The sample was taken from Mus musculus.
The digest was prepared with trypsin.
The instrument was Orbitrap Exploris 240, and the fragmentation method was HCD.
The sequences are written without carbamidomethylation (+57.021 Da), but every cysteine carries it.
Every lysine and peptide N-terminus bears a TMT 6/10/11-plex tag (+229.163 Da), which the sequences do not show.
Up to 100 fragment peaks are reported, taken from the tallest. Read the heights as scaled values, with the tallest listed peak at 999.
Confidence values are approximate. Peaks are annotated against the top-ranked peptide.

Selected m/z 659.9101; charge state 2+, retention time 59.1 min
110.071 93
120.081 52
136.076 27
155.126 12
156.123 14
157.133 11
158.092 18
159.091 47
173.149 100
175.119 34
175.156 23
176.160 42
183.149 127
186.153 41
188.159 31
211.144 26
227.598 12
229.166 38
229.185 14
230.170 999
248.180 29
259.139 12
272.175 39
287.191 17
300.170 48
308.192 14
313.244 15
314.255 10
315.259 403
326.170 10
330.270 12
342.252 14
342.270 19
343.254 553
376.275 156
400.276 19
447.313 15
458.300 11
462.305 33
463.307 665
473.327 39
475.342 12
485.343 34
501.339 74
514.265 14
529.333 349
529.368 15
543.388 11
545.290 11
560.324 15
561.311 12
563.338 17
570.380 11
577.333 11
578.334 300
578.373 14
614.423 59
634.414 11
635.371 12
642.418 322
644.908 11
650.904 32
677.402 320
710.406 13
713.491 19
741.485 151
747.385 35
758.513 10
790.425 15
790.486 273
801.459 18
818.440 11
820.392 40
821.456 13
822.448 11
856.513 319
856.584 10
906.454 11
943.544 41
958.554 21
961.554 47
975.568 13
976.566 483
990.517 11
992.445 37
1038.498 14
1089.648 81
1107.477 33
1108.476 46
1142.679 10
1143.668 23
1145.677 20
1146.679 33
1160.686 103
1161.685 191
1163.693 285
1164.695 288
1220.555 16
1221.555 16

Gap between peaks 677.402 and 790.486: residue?
Delta = 113.084; match: leucine or isoleucine (L/I) (residue mass 113.084).

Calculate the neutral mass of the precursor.
Multiplying (m/z − 1.00728) by 2 gives a neutral mass of 1317.806 Da.

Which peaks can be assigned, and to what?
376.275: y1 | 463.307: y2 | 578.334: y3 | 677.402: y4 | 790.486: y5 | 976.566: y6 | 343.254: b1 | 529.333: b2 | 642.418: b3 | 741.485: b4 | 856.513: b5 | 943.544: b6 | 560.324: y3-H2O | 561.311: y3-NH3 | 958.554: y6-H2O | 315.259: a1 | 501.339: a2 | 614.423: a3 | 713.491: a4 | 650.904: prec-H2O^2+ | 272.175: internal-WL-CO | 300.170: internal-WL | 514.265: internal-WLVD | 159.091: imm. W | 230.170: tag ion

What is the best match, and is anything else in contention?
IWLVDSK
Certainty: firm

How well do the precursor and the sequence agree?
m/z calculated: 659.9104. Resulting error: -0.4 ppm.